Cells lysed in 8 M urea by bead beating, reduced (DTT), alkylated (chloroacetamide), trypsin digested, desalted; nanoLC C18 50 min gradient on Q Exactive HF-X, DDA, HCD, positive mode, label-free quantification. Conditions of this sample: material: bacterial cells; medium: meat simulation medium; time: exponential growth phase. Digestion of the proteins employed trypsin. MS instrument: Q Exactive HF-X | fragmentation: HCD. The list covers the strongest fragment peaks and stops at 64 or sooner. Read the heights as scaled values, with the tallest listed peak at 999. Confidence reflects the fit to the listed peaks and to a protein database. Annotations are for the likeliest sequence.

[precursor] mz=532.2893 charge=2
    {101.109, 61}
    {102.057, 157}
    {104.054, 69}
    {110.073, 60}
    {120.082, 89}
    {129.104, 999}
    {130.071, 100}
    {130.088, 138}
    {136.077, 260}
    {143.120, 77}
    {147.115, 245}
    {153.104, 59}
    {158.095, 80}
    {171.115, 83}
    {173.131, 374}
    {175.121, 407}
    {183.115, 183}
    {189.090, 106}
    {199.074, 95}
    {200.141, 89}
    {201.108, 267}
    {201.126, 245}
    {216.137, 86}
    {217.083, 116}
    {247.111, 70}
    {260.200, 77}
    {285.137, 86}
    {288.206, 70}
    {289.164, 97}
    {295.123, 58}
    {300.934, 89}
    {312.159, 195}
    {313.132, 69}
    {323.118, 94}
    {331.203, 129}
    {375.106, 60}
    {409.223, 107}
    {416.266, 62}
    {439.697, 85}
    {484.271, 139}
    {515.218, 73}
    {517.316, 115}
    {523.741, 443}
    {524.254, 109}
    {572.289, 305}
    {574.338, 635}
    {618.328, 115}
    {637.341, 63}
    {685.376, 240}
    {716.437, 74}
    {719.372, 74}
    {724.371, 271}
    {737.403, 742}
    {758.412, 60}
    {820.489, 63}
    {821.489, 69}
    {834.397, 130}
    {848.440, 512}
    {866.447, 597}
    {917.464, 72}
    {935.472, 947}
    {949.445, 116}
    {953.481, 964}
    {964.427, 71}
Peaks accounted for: {"175.121": "y1 +R", "409.223": "y3 +AY", "572.289": "y4 +Y", "685.376": "y5 +L", "848.440": "y6 +Y", "935.472": "y7 +S", "216.137": "b2 +KS", "158.095": "y1-NH3", "917.464": "y7-H2O", "637.341": "b5-H2O", "101.109": "a1", "136.077": "Y immonium"}
Interpretation: KSYLYAYR
Match confidence: almost certain, 99%
Chemical formula: C51H74N12O13 | Calculated monoisotopic mass: 1062.5498 Da | Precursor error: +13.4 ppm | Backbone bonds with an ion: 6 of 7 | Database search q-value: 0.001 | Protein match: Large ribosomal subunit protein bL20 (rplT, A0AB35FYJ0) | Protein positions: 40-47 | Protein's organism: Leuconostoc gelidum | Observed mass: 1062.564 Da | Peptide ends: one end was not made by the enzyme | Stretches of unproven order: A6-Y7